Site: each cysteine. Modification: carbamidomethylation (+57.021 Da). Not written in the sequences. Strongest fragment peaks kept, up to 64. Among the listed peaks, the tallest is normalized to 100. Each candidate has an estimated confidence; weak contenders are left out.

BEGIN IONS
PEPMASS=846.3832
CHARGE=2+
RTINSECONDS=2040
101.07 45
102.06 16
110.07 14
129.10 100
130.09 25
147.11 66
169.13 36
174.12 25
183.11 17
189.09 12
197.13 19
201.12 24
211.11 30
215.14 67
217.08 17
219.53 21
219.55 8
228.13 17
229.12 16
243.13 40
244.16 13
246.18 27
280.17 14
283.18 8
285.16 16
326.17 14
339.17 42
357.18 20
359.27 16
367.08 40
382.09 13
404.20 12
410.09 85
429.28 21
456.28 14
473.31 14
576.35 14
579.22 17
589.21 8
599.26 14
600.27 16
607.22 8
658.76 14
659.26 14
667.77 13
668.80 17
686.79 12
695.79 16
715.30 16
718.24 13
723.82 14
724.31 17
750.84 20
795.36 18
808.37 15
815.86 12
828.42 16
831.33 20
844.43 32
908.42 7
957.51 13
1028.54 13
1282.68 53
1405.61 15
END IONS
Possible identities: {"EVQPVELPNCNLVK, carrying an iron(III) ion in place of three protons (+52.911 Da) at an undetermined site": "good, 90%"}
Taxon: Homo sapiens | Measured neutral mass: 1690.752 Da
Assigned peaks:
129.10 y1-H2O
410.09 b3
147.11 y1
1282.68 y11
101.07 Q immonium
844.43 y7
246.18 y2
130.09 y1-NH3
359.27 y3
102.06 E immonium
326.17 int. PVE
473.31 y4
599.26 int. PNCNL
456.28 y4-NH3
382.09 a3
957.51 y8

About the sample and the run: This one is from Homo sapiens. Sample conditions: material: HDL from plasma; clinical group: hemodialysis, non-diabetic. Proteolytic enzyme: trypsin. The mass spectrometer used for acquisition was Q Exactive.